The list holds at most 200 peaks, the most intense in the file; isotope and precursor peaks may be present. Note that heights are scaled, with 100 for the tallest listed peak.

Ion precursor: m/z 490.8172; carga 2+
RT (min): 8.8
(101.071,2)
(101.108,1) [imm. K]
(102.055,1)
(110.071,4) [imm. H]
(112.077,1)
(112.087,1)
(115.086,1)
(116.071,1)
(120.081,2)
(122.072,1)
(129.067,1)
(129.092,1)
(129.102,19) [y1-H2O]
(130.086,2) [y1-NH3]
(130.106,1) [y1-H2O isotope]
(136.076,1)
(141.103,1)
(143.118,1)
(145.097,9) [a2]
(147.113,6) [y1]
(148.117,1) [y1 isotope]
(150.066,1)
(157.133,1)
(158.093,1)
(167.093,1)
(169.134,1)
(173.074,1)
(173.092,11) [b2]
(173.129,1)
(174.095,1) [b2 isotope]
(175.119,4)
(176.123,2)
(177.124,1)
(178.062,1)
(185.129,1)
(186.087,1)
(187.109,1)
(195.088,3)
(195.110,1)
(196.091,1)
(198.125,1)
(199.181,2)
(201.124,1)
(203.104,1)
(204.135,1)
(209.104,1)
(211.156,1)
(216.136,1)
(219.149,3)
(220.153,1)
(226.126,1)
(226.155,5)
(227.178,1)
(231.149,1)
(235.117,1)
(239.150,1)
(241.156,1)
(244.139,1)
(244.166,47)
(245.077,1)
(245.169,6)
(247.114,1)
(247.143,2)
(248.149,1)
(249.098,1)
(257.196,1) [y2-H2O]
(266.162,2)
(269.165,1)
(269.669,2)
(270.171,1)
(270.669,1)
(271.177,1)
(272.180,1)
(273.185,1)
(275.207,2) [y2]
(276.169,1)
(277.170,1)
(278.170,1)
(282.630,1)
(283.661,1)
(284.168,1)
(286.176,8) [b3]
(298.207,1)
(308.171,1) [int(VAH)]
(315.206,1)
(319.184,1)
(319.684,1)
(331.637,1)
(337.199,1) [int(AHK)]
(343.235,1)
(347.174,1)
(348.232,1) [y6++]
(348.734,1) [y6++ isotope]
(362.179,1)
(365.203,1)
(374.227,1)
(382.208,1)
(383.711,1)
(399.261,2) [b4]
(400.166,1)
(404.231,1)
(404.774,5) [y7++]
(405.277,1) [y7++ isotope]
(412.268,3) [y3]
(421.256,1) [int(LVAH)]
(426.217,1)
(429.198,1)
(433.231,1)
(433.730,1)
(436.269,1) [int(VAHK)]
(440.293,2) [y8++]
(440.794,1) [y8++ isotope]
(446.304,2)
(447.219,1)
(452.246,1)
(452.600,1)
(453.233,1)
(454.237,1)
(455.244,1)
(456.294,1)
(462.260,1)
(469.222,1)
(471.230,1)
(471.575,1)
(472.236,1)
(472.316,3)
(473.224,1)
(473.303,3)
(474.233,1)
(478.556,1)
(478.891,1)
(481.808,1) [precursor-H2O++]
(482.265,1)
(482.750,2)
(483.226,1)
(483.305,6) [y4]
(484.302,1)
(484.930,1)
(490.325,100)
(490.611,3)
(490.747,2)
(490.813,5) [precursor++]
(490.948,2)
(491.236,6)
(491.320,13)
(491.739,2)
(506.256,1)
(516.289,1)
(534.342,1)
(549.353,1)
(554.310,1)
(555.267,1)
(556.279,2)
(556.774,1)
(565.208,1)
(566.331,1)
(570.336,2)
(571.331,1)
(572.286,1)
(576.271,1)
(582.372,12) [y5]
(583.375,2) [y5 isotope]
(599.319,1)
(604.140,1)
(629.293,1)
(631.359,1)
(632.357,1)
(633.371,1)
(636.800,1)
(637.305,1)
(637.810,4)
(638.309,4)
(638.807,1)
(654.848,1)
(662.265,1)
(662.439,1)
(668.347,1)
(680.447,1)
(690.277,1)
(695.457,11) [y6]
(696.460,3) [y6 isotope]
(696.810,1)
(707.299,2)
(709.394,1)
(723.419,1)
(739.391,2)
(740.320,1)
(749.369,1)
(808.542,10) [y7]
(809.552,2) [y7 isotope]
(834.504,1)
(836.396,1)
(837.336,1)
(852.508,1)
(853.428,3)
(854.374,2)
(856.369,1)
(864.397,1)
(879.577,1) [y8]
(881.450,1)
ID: TALLVAHKK [high, 99%]
Chemical formula: C45H81N13O11
Matched intensity: 29%
Cleavages seen: 8 of 8
Source protein: DNA primase (dnaG, B2UM01)
Protein's organism: Akkermansia muciniphila
Observed mass: 979.620 Da

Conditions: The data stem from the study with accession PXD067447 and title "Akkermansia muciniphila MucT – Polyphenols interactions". This sample is of Akkermansia muciniphila ATCC BAA-835 origin. Recorded for this sample: strain: MucT (ATCC BAA-835); material: cells; medium: basal medium; treatment: vehicle control; time: 21 h. The proteins had been digested by trypsin. How were the spectra acquired? On Orbitrap Exploris 480, using HCD.